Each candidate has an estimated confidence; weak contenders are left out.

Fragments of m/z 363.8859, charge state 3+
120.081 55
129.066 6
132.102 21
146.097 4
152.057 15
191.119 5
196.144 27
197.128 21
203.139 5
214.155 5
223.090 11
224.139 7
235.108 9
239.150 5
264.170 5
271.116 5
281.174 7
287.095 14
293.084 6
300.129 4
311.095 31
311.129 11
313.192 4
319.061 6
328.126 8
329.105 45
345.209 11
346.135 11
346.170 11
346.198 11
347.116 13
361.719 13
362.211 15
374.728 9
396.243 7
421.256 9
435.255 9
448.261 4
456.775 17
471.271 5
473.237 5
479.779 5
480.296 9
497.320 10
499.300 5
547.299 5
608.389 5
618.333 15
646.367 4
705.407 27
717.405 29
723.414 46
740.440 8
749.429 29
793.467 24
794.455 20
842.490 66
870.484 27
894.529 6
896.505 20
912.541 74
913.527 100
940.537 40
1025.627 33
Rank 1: QIVRKDFAL
Match probability: 99%
Theoretical neutral mass: 1088.6342 Da | Intensity explained: 29% | Bond coverage: 5 of 8 | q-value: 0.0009 | From protein: CCR4-NOT transcription complex subunit 1 (CNOT1, A5YKK6) | Position in protein: 1422-1430 | Neutral mass: 1088.636 Da | Residues the ladder does not order: Q1-V3, K5-D6
Peak assignments:
- y1 +L, 132.10
- y2 +A, 203.14
- y6, 749.43
- b4, 497.32
- b6 +KD, 740.44
- b8 2+ +FA, 479.78
- b2-H2O, 224.14
- b4-NH3, 480.30
- b5-NH3, 608.39
- b6-NH3, 723.41
- b6-H2O 2+, 361.72
- b6-NH3 2+, 362.21
- b7-NH3, 870.48
- b7-H2O 2+, 435.26
- b8-H2O, 940.54
- a2, 214.16
- internal VRKD, 499.30
- internal RKDF, 547.30
- immonium F, 120.08

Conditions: Species: Homo sapiens. The sample: material: primary tumor tissue (rectum); clinical group: rectum adenocarcinoma; extract: HLA class I peptides (W6/32 immunoprecipitation). Digestion: none; peptides measured without protease treatment. Instrument = Orbitrap Ascend.